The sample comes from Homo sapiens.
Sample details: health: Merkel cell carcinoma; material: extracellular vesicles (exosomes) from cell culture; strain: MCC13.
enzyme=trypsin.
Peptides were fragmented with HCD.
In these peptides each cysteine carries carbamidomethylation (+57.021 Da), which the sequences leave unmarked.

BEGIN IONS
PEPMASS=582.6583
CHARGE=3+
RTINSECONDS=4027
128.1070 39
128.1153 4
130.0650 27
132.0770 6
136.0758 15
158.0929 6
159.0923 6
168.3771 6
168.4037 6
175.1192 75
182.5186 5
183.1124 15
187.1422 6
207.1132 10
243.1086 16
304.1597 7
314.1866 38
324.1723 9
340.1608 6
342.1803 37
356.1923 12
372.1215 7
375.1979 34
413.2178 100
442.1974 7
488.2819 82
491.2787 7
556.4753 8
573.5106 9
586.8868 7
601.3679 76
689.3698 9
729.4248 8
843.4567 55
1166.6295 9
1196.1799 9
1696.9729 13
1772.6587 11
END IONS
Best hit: (+42.01)-LWAYLTINQLLAER
Match probability: 99%
Formula: C82H128N20O22; Calculated mass: 1744.9512 Da; Intensity explained: 78%; Organism: Homo sapiens; Measured neutral mass: 1744.953 Da; Residues whose order the peaks leave open: L1-W2, Y4-L5, T6-I7
Marked peaks: 413.2178 is b3 | 488.2819 is y4 | 601.3679 is y5 | 175.1192 is y1 | 843.4567 is y7 | 128.1070 is a1 | 314.1866 is a2 | 342.1803 is b2 | 375.1979 is y3 | 243.1086 is int(NQ) | 136.0758 is immonium Y | 356.1923 is int(INQ) | 689.3698 is b5 | 324.1723 is b2-18 | 729.4248 is y6 | 304.1597 is y2 | 159.0923 is immonium W | 158.0929 is y1-17